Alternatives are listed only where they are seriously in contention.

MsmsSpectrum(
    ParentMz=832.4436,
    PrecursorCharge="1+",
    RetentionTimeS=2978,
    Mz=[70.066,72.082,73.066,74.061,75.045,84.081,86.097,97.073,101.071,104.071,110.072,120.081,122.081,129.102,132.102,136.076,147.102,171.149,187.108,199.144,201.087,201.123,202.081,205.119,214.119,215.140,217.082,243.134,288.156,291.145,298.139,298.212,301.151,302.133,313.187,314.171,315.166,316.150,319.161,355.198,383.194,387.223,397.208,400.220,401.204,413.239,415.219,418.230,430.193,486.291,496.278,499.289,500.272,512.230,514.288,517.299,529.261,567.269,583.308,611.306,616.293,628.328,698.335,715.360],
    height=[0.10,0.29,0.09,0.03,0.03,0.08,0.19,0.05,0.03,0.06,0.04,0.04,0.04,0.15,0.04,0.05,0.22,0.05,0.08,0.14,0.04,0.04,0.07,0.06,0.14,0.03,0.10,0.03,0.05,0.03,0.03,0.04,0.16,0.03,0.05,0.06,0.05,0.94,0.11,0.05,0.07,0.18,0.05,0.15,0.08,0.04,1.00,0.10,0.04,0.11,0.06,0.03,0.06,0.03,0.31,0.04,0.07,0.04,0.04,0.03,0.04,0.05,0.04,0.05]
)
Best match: SEVVVNSV (55%); alternatively TDVVVNSV (35%)
The fragments do not clearly separate these candidates.
Measured neutral mass: 831.436 Da
Peak identities (top candidate):
- y2, 205.12
- y3, 319.16
- y4, 418.23
- y5, 517.30
- b2, 217.08
- b3, 316.15
- b4, 415.22
- b5, 514.29
- b6, 628.33
- b7, 715.36
- y2-H2O, 187.11
- y3-H2O, 301.15
- y4-H2O, 400.22
- y4-NH3, 401.20
- y5-H2O, 499.29
- y5-NH3, 500.27
- b4-H2O, 397.21
- b5-H2O, 496.28
- b6-NH3, 611.31
- b7-NH3, 698.34
- a3, 288.16
- a4, 387.22
- a5, 486.29
- internal VV-CO, 171.15
- internal VV, 199.14
- internal NS, 202.08
- internal VN, 214.12
- internal VVV, 298.21
- internal VVN, 313.19
- V immonium, 72.08

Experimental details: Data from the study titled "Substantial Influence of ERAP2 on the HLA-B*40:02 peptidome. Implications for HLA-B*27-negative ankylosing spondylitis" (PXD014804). The origin of the sample is Homo sapiens. The peptides were measured without protease digestion. Mass spectrometer: Q Exactive. Fragmentation method: HCD.